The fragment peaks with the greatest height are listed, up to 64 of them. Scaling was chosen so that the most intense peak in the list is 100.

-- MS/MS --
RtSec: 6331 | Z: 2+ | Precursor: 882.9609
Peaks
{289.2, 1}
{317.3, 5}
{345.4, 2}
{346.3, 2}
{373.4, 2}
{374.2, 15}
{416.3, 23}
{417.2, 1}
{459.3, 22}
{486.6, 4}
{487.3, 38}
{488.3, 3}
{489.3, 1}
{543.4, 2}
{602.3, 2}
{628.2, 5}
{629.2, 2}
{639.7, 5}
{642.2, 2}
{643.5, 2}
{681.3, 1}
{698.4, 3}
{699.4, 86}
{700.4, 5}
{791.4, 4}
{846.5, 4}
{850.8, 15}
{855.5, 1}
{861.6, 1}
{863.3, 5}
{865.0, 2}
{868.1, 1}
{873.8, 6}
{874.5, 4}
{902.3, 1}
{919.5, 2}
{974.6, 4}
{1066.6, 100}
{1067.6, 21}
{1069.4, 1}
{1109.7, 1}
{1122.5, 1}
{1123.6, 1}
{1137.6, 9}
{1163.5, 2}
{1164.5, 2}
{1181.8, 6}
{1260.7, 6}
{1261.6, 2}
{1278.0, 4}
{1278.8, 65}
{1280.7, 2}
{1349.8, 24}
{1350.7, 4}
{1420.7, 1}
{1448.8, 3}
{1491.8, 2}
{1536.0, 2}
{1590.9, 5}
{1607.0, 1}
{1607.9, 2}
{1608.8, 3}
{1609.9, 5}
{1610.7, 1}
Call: (+229.16)-SGIPN(+0.98)FQYPDAAVR, 98%
PTMs: a TMT 6/10/11-plex tag on the N-terminus and deamidation on N5 | Precursor mass error: +1.5 ppm | Share of listed intensity explained: 82% | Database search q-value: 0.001 | Protein: Acetyl-CoA synthetase (PAPYR_1269, A0ABQ8UX06) | Residues: 562-575 | Measured neutral mass: 1763.907 Da
Marked peaks: 317.3 b1 | 346.3 a2 | 374.2 b2 | 416.3 y4 | 417.2 y4 13C | 459.3 a3 | 487.3 b3 | 488.3 b3 13C | 699.4 b5 | 700.4 b5 13C | 791.4 y7 | 846.5 b6 | 919.5 y8 | 974.6 b7 | 1066.6 y9 | 1067.6 y9 13C | 1137.6 b8 | 1163.5 y10-H2O | 1164.5 y10-NH3 | 1260.7 y11-H2O | 1278.8 y11 | 1349.8 b10 | 1350.7 b10 13C | 1420.7 b11 | 1448.8 y13 | 1491.8 b12 | 1590.9 b13

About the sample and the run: Material from Paratrimastix pyriformis was analysed. Sample conditions: material: cells; tmt channels: differential centrifugation subcellular fractions (LOPIT). Protease for the digest: trypsin. Peptides were fragmented with CID and the spectra were recorded on Orbitrap Fusion. Fragment m/z values are accurate only to about 0.5.